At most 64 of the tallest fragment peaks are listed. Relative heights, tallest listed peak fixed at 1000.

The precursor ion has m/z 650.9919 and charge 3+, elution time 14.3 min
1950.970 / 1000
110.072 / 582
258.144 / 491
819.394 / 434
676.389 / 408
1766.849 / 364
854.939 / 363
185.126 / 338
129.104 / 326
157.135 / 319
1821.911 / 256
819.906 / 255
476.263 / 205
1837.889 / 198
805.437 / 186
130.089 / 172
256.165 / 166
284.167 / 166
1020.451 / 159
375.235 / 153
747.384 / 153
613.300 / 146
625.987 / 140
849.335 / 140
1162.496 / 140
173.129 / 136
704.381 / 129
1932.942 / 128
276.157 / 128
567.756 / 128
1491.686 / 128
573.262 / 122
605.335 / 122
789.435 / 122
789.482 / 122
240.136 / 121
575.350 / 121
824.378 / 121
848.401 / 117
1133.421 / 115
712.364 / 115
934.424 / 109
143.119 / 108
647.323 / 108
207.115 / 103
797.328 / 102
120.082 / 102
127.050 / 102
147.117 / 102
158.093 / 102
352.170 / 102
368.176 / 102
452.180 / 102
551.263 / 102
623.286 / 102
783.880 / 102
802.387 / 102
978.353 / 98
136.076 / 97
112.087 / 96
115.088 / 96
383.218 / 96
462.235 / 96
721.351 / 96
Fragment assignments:
276.16  y2
476.26  y4
575.35  y5
676.39  y6
789.48  y7
848.40  y13 2+
1766.85  y14
1837.89  y15
613.30  y15 3+
185.13  b2
256.17  b3
1162.50  b9
129.10  y1-H2O
258.14  y2-H2O
157.14  a2
1950.97  precursor
112.09  Imm-R-NH3
Matches:
- IAAAC[+305.0682]RDGVLTVTVEK (confidence 80%)
Neutral mass: 1949.954 Da

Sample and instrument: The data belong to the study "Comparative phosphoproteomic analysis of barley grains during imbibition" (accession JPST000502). Conditions of this sample: organism: Hordeum vulgare; strain: Golden Promise; material: embryo; extract: phosphopeptide enrichment (HAMMOC, titania). For digestion, trypsin was used. The mass spectrometer was TripleTOF 5600.